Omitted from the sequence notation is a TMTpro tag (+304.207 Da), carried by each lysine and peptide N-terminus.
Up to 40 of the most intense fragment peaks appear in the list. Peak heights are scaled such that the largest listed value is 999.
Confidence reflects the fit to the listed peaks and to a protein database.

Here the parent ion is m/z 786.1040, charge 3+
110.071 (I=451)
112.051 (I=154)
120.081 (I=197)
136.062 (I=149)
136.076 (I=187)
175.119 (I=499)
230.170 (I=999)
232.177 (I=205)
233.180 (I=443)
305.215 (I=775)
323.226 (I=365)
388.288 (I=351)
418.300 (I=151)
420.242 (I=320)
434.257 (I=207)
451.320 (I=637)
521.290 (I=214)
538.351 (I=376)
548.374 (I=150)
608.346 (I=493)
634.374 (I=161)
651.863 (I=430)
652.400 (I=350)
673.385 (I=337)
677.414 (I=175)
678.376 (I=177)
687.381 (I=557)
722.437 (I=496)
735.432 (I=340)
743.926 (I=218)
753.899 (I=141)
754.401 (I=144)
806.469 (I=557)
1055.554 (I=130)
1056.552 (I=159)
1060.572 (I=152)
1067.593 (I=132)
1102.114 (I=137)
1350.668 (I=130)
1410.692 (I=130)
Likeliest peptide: DKFTDSAIAM(+15.99)NSK - 99%
Modifications: oxidation on M10; Chemical formula: C84[13C]21H173N19[15N]6O32S; Mass error: -1.0 ppm; Share of listed intensity explained: 44%; Cleavages seen: 8 of 12; Neutral mass: 2355.290 Da
Ion assignments: 305.215 is intact tag | 451.320 is y1 | 687.381 is b7^2 | 806.469 is y5-64 | 608.346 is b5^2 | 651.863 is b6^2 | 538.351 is y2 | 652.400 is y3 | 735.432 is y4-64 | 420.242 is b1 | 743.926 is b8^2 | 120.081 is immonium F | 678.376 is b7-18^2

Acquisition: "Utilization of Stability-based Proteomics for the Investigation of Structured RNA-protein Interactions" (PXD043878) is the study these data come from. The sample is from Homo sapiens. Recorded for this sample: strain: LNCaP; material: nuclear lysate. The protease used was trypsin. Precursors were fragmented using HCD; instrument: Orbitrap Exploris 480.